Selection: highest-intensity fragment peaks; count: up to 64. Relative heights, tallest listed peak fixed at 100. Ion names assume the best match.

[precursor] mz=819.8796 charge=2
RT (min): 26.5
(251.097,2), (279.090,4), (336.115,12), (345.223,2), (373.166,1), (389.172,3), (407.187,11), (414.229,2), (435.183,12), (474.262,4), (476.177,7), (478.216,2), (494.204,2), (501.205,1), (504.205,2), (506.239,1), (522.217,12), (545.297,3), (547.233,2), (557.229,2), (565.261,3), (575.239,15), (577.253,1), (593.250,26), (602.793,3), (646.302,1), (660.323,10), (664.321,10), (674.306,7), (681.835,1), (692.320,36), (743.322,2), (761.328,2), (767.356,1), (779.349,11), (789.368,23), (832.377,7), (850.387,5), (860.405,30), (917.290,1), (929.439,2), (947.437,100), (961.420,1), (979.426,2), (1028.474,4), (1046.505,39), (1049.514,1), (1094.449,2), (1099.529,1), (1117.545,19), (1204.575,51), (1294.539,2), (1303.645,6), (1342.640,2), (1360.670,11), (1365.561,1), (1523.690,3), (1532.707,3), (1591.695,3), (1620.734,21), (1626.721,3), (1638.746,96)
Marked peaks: 345.22 = y3; 474.26 = y4; 545.30 = y5; 660.32 = y6; 789.37 = y7; 860.41 = y8; 947.44 = y9; 1046.51 = y10; 1117.55 = y11; 1204.58 = y12; 602.79 = y12^2; 1303.65 = y13; 1360.67 = y14; 279.09 = b2; 336.12 = b3; 435.18 = b4; 522.22 = b5; 593.25 = b6; 692.32 = b7; 779.35 = b8; 850.39 = b9; 979.43 = b10; 1094.45 = b11; 1294.54 = b13; 1365.56 = b14; 929.44 = y9-H2O; 1028.47 = y10-H2O; 1099.53 = y11-H2O; 1342.64 = y14-H2O; 504.21 = b5-H2O; 575.24 = b6-H2O; 674.31 = b7-H2O; 761.33 = b8-H2O; 832.38 = b9-H2O; 961.42 = b10-H2O; 251.10 = a2; 407.19 = a4; 565.26 = a6; 664.32 = a7; 1638.75 = prec
Top candidate: DYGVSAVSAEDAEAVR (high)
Modifications: none; Elemental formula: C68H107N19O28; Error: -5.3 ppm; Intensity explained: 90%; Bonds covered: 13 of 15; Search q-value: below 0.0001; Protein match: glucokinase (PDIGIT_LOCUS12533, A0A9W4UNE0); Species: Periconia digitata; Neutral mass: 1637.745 Da

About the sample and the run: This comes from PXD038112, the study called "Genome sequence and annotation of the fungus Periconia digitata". The specimen is from Periconia digitata. Conditions of this sample: strain: Y3 (CNCM I-4278); material: mycelium. Digestion: trypsin. Run on timsTOF Pro.